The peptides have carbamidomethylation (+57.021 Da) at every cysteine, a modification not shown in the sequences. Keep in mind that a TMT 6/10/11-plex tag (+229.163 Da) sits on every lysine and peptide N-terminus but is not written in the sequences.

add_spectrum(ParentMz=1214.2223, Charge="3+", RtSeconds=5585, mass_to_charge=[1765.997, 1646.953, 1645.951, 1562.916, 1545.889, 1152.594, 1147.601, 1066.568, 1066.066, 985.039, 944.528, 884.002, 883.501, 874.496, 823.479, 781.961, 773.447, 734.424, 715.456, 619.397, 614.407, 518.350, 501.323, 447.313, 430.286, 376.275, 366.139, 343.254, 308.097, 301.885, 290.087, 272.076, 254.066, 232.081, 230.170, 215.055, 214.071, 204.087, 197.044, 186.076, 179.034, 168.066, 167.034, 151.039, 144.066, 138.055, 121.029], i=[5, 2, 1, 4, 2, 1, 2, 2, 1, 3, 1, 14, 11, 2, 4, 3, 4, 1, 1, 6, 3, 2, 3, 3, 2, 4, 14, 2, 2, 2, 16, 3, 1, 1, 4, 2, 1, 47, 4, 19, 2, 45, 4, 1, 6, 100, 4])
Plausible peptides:
  LSAITNDTAAK with an N-glycan of about 2077 Da, composition not settled, taking the precursor as the M+1 isotope peak 90%
Fragment matches: 138.055 HexNAc fragment oxonium, 144.066 HexNAc fragment oxonium, 168.066 HexNAc-2H2O oxonium, 186.076 HexNAc-H2O oxonium, 204.087 HexNAc oxonium, 230.170 whole tag, 343.254 b1, 366.139 HexHexNAc oxonium, 376.275 y1, 430.286 b2, 447.313 y2, 501.323 b3, 518.350 y3, 614.407 b4, 619.397 y4, 715.456 b5, 734.424 y5, 781.961 Y0++, 883.501 Y1++, 884.002 Y1++ isotope, 944.528 b7, 985.039 Y2++, 1066.066 Y3++, 1066.568 Y3++ isotope, 1562.916 Y0, 1765.997 Y1

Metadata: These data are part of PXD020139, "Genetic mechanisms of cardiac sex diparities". This sample is of Mus musculus origin. Sample details: material: heart; mixed conditions: sexes and strains or genotypes in one TMT set; fraction: 3. The protease used was trypsin. Peptides were fragmented with HCD and the spectra were recorded on Q Exactive HF.